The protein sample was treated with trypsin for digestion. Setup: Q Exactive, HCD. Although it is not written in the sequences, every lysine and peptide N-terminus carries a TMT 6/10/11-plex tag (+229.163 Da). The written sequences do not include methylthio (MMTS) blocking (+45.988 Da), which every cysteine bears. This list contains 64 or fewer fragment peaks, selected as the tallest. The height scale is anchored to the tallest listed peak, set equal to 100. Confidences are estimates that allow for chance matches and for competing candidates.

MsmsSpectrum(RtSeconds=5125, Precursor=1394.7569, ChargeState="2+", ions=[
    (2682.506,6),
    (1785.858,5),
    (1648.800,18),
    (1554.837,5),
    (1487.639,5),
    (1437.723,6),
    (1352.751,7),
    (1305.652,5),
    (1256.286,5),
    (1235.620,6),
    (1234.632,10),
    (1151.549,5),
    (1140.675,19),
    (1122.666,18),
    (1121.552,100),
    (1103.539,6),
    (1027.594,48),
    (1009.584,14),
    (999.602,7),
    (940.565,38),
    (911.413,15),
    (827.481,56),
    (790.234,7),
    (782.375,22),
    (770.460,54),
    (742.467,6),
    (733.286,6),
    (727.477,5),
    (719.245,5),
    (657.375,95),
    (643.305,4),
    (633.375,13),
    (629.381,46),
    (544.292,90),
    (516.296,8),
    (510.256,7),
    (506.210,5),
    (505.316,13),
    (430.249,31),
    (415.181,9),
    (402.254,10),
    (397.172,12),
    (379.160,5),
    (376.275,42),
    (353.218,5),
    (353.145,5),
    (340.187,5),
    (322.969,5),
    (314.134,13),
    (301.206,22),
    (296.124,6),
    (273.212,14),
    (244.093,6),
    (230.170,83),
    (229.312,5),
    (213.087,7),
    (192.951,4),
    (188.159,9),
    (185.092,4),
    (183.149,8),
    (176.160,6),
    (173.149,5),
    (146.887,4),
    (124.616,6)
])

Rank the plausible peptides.
1) AENIIGLSLPDTTIPIECQEK, 0.90

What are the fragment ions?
{"int. PD-CO": 185.092, "int. PD": 213.087, "tag ion": 230.170, "int. EN": 244.093, "a1": 273.212, "int. PDT-H2O": 296.124, "b1": 301.206, "int. PDT": 314.134, "int. PIE": 340.187, "y1": 376.275, "a2": 402.254, "int. PDTT": 415.181, "b2": 430.249, "y2": 505.316, "a3": 516.296, "b3": 544.292, "a4": 629.381, "y3": 633.375, "b4": 657.375, "a5": 742.467, "b5": 770.460, "y4": 782.375, "b6": 827.481, "y5": 911.413, "b7": 940.565, "a8": 999.602, "b8-H2O": 1009.584, "b8": 1027.594, "y7-H2O": 1103.539, "y7": 1121.552, "b9-H2O": 1122.666, "b9": 1140.675, "y8": 1234.632, "b11": 1352.751, "y12": 1648.800}

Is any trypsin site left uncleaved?
The peptide contains none.

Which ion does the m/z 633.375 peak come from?
That peak, m/z 633.375, is y3: the last 3 residues (QEK), charge 1+.